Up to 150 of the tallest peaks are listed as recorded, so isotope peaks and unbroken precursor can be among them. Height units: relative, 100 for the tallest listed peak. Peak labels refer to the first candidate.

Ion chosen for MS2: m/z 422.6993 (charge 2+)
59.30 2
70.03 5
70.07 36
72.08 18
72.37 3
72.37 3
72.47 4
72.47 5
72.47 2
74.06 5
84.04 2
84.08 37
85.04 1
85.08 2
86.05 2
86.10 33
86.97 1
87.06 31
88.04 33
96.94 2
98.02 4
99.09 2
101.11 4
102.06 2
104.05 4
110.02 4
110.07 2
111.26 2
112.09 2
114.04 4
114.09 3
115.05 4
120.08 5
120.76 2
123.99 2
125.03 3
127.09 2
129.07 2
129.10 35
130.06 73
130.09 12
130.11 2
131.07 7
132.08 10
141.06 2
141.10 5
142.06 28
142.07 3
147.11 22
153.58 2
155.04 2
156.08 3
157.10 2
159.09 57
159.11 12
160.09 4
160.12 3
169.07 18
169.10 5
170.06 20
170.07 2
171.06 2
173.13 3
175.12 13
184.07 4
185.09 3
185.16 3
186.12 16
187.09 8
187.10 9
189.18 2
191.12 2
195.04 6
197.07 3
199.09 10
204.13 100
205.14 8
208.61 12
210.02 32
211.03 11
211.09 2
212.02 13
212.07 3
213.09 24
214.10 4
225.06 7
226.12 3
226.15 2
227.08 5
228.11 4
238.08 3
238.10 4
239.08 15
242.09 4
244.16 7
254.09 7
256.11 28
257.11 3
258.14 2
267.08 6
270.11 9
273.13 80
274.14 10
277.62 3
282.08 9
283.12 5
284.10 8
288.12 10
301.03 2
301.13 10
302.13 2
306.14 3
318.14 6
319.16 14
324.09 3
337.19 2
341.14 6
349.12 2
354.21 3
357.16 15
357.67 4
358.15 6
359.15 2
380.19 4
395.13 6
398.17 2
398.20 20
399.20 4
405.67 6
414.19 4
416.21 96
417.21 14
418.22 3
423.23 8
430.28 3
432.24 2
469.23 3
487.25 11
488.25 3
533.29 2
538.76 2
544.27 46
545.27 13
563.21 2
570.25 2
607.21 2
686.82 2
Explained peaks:
imm. P: 70.07
imm. K-NH3: 84.08
imm. K-NH3+i: 85.08
a1: 87.06
imm. D: 88.04
imm. K: 101.11
int(GA): 129.07
y1-H2O: 129.10
y1-NH3: 130.09
y1-H2O+i: 130.11
int(AP-CO): 141.10
y1: 147.11
imm. W: 159.09
imm. W+i: 160.09
int(AP): 169.10
int(PD-CO): 185.09
y2-H2O: 186.12
y2-NH3: 187.10
y2: 204.13
y2+i: 205.14
y4²⁺: 208.61
int(PD): 213.09
int(GAP): 226.12
int(PDG): 270.11
a2: 273.13
a2+i: 274.14
b2-H2O: 283.12
b2-NH3: 284.10
b2: 301.13
b2+i: 302.13
y3: 319.16
int(GAPD): 341.14
y7-NH3²⁺: 357.16
y7-NH3²⁺+i: 357.67
b3: 358.15
b3+i: 359.15
y4-H2O: 398.20
prec-NH3²⁺: 414.19
y4: 416.21
y4+i: 417.21
y4+2i: 418.22
y5-H2O: 469.23
y5: 487.25
y5+i: 488.25
y6: 544.27
y6+i: 545.27
Putative peptide: NWGAPDGK (confidence 99%)
Modifications: none | Chemical formula: C37H53N11O12 | Theoretical neutral mass: 843.3875 Da | Precursor mass error: -4.1 ppm | Explained intensity: 57% | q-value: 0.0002 | Source protein: Lipoprotein (NITMOv2_0409, A0A0K2G7D5) | Residues: 44-51 | Species: Nitrospira moscoviensis | Neutral mass: 843.384 Da

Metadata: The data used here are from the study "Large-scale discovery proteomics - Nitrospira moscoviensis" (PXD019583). The biological material was derived from Nitrospira moscoviensis. Sample conditions: run type: fraction series; strain: M-1; genome: NZ_CP011801.1; material: cells; medium: NOB mineral salts medium with nitrite; setting: membrane bioreactor, steady state; extract: soluble protein fraction, high pH reversed-phase fractionated; fraction: high pH fraction 2. The digesting enzyme was trypsin. What were the spectra measured on? Q Exactive.